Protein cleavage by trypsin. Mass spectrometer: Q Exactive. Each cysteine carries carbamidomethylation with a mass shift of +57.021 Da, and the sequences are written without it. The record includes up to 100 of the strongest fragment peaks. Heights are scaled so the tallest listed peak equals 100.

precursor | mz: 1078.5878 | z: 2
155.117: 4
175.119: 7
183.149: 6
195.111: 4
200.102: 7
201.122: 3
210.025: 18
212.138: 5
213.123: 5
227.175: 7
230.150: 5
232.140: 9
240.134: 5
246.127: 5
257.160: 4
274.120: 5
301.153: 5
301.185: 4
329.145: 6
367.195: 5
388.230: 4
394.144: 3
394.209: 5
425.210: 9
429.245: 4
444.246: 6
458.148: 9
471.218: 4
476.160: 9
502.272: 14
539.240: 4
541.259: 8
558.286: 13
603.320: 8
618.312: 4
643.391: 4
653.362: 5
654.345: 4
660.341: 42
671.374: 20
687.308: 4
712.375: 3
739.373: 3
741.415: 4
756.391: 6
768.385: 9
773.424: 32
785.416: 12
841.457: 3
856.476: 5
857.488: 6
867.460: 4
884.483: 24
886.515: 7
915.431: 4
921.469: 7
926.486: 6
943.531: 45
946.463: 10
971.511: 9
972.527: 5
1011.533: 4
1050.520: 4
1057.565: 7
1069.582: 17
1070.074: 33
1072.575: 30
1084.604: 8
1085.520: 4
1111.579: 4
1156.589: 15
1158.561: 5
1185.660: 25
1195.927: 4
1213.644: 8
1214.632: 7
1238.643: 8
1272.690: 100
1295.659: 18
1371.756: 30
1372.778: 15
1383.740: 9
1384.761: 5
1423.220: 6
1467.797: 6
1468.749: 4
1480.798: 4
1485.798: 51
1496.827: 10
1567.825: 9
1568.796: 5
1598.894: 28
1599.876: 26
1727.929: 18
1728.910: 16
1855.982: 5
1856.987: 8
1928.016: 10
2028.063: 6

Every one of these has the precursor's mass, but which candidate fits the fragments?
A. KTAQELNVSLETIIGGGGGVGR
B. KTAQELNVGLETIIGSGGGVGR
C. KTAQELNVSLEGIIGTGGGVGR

C
b and y ions matched to peaks: 25 for A, 19 for B and 30 for C.

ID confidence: very high
Marked peaks: 175.119 [y(1)], 232.140 [y(2)], 388.230 [y(4)], 502.272 [y(6)], 603.320 [y(7)], 660.341 [y(8)], 773.424 [y(9)], 886.515 [y(10)], 943.531 [y(11)], 1072.575 [y(12)], 1185.660 [y(13)], 1272.690 [y(14)], 1371.756 [y(15)], 1485.798 [y(16)], 1598.894 [y(17)], 1727.929 [y(18)], 1855.982 [y(19)], 2028.063 [y(21)], 230.150 [b(2)], 301.185 [b(3)], 429.245 [b(4)], 558.286 [b(5)], 671.374 [b(6)], 785.416 [b(7)], 884.483 [b(8)], 971.511 [b(9)], 1084.604 [b(10)], 1213.644 [b(11)], 1383.740 [b(13)], 1496.827 [b(14)], 756.391 [y(9)-NH3], 1467.797 [y(16)-H2O], 212.138 [b(2)-H2O], 213.123 [b(2)-NH3], 541.259 [b(5)-NH3], 653.362 [b(6)-H2O], 654.345 [b(6)-NH3], 768.385 [b(7)-NH3], 867.460 [b(8)-NH3], 1069.582 [precursor-H2O 2+], 1070.074 [precursor-NH3 2+], 200.102 [int(AQ)], 201.122 [int(SL)], 227.175 [int(II)], 329.145 [int(AQE)], 1856.987 [y(19) 13C]